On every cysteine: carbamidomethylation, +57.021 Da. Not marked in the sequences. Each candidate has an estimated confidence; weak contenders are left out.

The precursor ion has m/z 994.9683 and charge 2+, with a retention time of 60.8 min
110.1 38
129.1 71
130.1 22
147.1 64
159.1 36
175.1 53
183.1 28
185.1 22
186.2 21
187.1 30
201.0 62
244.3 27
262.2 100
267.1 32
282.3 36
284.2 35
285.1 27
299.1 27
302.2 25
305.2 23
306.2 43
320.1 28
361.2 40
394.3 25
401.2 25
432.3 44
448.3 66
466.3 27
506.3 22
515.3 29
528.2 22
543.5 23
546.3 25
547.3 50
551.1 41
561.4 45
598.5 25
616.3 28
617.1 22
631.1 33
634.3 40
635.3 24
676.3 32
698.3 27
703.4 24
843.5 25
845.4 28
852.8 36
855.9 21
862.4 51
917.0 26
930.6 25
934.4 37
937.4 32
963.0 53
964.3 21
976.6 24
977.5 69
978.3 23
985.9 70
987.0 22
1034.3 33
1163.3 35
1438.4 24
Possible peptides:
- GVQHEFKEGDWAVAEMR (99%)
Chemical formula: C87H129N25O27S | Precursor mass error: +0.5 ppm | Intensity explained: 38% | Bond coverage: 12 of 16 | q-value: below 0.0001 | Measured neutral mass: 1987.922 Da
Assigned peaks:
110.1 38 immonium H
129.1 71 a2
130.1 22 ?
147.1 64 ?
159.1 36 immonium W
175.1 53 y1
183.1 28 ?
185.1 22 ?
186.2 21 ?
187.1 30 ?
201.0 62 ?
244.3 27 ?
262.2 100 ?
267.1 32 b3-18
282.3 36 ?
284.2 35 ?
285.1 27 ?
299.1 27 ?
302.2 25 ?
305.2 23 ?
306.2 43 y2
320.1 28 ?
361.2 40 ?
394.3 25 a4
401.2 25 ?
432.3 44 ?
448.3 66 ?
466.3 27 ?
506.3 22 y4
515.3 29 ?
528.2 22 ?
543.5 23 ?
546.3 25 ?
547.3 50 ?
551.1 41 b5
561.4 45 ?
598.5 25 ?
616.3 28 ?
617.1 22 ?
631.1 33 ?
634.3 40 ?
635.3 24 ?
676.3 32 y6
698.3 27 b6
703.4 24 ?
843.5 25 ?
845.4 28 y7-17
852.8 36 y14^2
855.9 21 ?
862.4 51 y7
917.0 26 y15^2
930.6 25 ?
934.4 37 ?
937.4 32 b8-18
963.0 53 ?
964.3 21 ?
976.6 24 ?
977.5 69 y8
978.3 23 y8 iso1
985.9 70 prec-18^2
987.0 22 ?
1034.3 33 y9
1163.3 35 y10
1438.4 24 y12

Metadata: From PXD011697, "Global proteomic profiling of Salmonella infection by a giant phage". Material from Salmonella phage SPN3US was analysed. The protease here was trypsin. Acquisition instrument: Orbitrap Fusion Lumos. Fragment masses are of low resolution, good to about 0.5 m/z.